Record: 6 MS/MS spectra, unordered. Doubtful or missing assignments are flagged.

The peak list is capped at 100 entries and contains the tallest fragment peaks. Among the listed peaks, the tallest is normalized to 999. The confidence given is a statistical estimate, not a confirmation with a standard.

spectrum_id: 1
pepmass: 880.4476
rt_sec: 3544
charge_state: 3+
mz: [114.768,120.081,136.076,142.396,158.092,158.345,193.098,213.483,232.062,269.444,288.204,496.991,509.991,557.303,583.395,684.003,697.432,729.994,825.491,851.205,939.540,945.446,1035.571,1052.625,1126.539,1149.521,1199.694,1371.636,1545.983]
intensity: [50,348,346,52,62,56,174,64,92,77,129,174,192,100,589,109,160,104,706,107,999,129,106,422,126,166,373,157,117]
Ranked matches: {"DSWKEDALFGYQFLNGANPVVLR": "90%"}
Precursor mass error: +1.1 ppm
Intensity explained: 68%
Species: Homo sapiens
Annotation: y2 at 288.204, y5 at 583.395, y6 at 697.432, y8 at 825.491, y9 at 939.540, y10 at 1052.625, y11 at 1199.694, b10 at 1149.521, y1-NH3 at 158.092, imm F at 120.081, imm Y at 136.076

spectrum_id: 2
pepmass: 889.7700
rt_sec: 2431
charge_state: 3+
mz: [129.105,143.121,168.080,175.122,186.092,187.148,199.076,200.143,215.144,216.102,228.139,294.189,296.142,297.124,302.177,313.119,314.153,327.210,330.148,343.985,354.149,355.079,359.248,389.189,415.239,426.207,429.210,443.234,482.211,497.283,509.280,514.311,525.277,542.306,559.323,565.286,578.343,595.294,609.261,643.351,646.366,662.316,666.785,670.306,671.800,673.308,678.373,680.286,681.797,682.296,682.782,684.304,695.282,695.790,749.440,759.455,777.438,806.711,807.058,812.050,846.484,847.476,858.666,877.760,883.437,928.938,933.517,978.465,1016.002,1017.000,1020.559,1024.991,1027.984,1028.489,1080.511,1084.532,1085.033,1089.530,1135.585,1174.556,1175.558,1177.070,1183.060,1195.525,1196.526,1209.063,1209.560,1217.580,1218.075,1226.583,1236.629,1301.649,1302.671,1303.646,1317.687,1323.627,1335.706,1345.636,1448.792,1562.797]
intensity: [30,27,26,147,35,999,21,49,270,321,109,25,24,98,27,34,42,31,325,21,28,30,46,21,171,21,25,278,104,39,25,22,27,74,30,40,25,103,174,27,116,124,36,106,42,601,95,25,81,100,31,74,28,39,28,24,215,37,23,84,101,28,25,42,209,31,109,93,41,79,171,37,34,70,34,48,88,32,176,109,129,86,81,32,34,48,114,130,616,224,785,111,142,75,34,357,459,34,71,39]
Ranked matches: {"IDDIFERSQNIVTDSSSLSAEAIR with an M+1 precursor": "45%", "IDDIFERSQ(+0.98)NIVTDSSSLSAEAIR": "20%", "IDDIFERSQN(+0.98)IVTDSSSLSAEAIR": "20%"}
Species: Homo sapiens
Annotation under the best match: y1 at 175.122, y3 at 359.248, y6 at 646.366, y7 at 759.455, y8 at 846.484, y9 at 933.517, y10 at 1020.559, y11 at 1135.585, y12 at 1236.629, y13 at 1335.706, y14 at 1448.792, y5-NH3 at 542.306, y13-H2O at 1317.687

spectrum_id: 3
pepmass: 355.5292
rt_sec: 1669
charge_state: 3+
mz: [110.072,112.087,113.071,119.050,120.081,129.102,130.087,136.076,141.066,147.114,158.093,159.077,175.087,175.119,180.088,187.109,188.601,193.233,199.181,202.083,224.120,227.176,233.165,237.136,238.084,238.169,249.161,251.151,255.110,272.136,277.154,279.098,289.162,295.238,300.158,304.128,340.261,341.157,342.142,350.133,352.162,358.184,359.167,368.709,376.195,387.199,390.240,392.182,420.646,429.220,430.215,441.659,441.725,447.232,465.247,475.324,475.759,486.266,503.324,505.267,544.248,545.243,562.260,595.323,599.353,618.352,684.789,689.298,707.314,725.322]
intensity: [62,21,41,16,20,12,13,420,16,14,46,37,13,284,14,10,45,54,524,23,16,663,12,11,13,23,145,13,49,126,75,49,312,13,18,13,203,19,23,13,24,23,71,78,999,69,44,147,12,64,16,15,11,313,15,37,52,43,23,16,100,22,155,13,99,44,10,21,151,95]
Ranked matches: {"LLIYDASNR": "99%"}
Precursor mass error: -0.4 ppm
Intensity explained: 84%
Annotation: y1 at 175.119, y2 at 289.162, y3 at 376.195, y3 2+ at 188.601, y4 at 447.232, y4 2+ at 224.120, y5 at 562.260, y6 at 725.322, b2 at 227.176, b3 at 340.261, b4 at 503.324, b5 at 618.352, y1-NH3 at 158.093, y2-NH3 at 272.136, y3-H2O at 358.184, y3-NH3 at 359.167, y3-NH3 2+ at 180.088, y4-H2O at 429.220, y5-H2O at 544.248, y6-H2O at 707.314, a2 at 199.181, internal AS-H2O at 141.066, internal AS at 159.077, internal SN at 202.083, internal IY-CO at 249.161, internal IY at 277.154, internal YD at 279.098, internal YDA at 350.133, internal LIY at 390.240, internal IYD at 392.182, internal LIYD at 505.267, imm R-NH3 at 112.087, imm Y at 136.076

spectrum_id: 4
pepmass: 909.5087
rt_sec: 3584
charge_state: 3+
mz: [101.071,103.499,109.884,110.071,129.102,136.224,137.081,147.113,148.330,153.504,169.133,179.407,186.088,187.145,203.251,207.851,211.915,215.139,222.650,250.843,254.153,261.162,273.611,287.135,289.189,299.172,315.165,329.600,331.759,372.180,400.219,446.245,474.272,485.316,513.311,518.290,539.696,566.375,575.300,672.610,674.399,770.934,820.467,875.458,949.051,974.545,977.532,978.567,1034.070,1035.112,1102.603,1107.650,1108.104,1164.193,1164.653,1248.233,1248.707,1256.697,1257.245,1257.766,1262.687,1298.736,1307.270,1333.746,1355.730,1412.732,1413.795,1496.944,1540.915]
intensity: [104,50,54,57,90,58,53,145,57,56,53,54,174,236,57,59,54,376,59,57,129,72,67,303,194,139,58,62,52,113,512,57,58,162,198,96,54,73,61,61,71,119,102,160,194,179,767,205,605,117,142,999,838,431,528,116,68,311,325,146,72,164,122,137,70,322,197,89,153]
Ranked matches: {"LTGQLFLGGSIVKGGPVQVLEDEELK": "90%"}
Precursor mass error: +5.2 ppm
Intensity explained: 40%
Species: Homo sapiens
Annotation: y1 at 147.113, y4 at 518.290, y12 at 1355.730, y13 at 1412.732, y19 2+ at 977.532, y20 2+ at 1034.070, y24 2+ at 1256.697, b2 at 215.139, b4 at 400.219, b5 at 513.311, b10 at 974.545, y1-H2O at 129.102, b3-H2O at 254.153, a2 at 187.145, internal TGQ at 287.135, internal GQL at 299.172, internal LGGS at 315.165, internal EEL at 372.180, internal GQLF at 446.245, imm Q at 101.071

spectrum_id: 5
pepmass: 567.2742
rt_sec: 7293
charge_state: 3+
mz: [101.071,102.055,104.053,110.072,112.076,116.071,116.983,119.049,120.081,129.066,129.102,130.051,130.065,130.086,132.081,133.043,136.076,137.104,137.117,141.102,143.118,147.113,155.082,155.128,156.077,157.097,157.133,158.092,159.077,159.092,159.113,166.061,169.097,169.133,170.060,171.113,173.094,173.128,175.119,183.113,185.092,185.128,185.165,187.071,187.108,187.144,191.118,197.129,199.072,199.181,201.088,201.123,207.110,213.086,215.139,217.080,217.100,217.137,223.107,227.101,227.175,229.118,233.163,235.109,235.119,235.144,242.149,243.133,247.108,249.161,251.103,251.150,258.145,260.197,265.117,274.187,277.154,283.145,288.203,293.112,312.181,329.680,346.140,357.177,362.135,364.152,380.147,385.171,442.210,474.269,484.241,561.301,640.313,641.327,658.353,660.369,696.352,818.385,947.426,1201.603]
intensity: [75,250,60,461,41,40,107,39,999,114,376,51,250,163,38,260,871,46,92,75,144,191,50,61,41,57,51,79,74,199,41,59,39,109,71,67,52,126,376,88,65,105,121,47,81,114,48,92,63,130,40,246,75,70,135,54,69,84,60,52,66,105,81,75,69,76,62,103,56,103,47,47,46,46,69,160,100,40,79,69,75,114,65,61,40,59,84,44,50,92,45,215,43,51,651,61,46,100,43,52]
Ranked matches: {"FSEYLLEC(+57.02)PSAEVR": "99%"}
Precursor mass error: +5.0 ppm
Intensity explained: 41%
Annotation: y1 at 175.119, y2 at 274.187, y4 at 474.269, y5 at 561.301, y6 at 658.353, y6 2+ at 329.680, y7 at 818.385, y8 at 947.426, b2 at 235.109, b3 at 364.152, y1-NH3 at 158.092, y6-NH3 at 641.327, b2-H2O at 217.100, b3-H2O at 346.140, a2 at 207.110, internal SEY-H2O at 362.135, internal SEY at 380.147, internal PSAE at 385.171, internal PSAEV at 484.241, imm E at 102.055, imm F at 120.081, imm C(cam) at 133.043, imm Y at 136.076

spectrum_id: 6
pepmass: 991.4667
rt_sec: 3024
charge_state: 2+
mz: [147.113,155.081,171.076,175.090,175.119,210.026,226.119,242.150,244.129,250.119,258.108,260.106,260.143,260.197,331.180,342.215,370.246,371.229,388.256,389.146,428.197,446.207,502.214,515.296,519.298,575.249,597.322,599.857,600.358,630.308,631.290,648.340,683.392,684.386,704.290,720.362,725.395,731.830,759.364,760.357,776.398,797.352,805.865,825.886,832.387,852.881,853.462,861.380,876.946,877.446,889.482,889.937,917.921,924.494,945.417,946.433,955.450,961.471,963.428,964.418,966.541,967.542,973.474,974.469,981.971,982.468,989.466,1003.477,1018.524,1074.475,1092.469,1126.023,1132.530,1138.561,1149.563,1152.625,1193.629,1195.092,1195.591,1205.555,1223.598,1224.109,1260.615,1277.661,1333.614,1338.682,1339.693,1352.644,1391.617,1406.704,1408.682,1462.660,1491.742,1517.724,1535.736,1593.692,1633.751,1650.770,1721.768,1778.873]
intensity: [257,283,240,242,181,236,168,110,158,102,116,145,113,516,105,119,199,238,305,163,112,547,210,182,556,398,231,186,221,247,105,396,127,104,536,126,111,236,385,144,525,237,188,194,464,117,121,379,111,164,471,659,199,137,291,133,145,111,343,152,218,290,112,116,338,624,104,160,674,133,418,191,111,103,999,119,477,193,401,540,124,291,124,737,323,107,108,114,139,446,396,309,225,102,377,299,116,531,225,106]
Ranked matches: {"AMKDEEKMEIQEMQLK with an M+1 precursor": "90%"}
Intensity explained: 67%
Annotation: y1 at 147.113, y2 at 260.197, y3 at 388.256, y4 at 519.298, y5 at 648.340, y6 at 776.398, y7 at 889.482, y8 at 1018.524, y9 at 1149.563, y10 at 1277.661, y11 at 1406.704, y12 at 1535.736, y13 at 1650.770, y13 2+ at 825.886, y14 at 1778.873, y14 2+ at 889.937, y15 2+ at 955.450, b3 at 331.180, b4 at 446.207, b5 at 575.249, b6 at 704.290, b7 at 832.387, b8 at 963.428, b9 at 1092.469, b10 at 1205.555, b11 at 1333.614, b12 at 1462.660, b12 2+ at 731.830, b13 at 1593.692, b13 2+ at 797.352, b14 at 1721.768, b14 2+ at 861.380, b15 2+ at 917.921, y3-H2O at 370.246, y3-NH3 at 371.229, y6-NH3 at 759.364, y9-NH3 at 1132.530, y12-H2O at 1517.724, y13-NH3 at 1633.751, b4-H2O at 428.197, b8-H2O at 945.417, a2 at 175.090, prec-H2O 2+ at 981.971, prec-NH3 2+ at 982.468, internal IQ at 242.150, internal KD at 244.129, internal QE at 258.108, internal MQ at 260.106, internal MK at 260.143, internal QEM at 389.146, internal KDEE at 502.214

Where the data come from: This one is from Homo sapiens. Digestion of the proteins employed trypsin. Method used for fragmentation: HCD.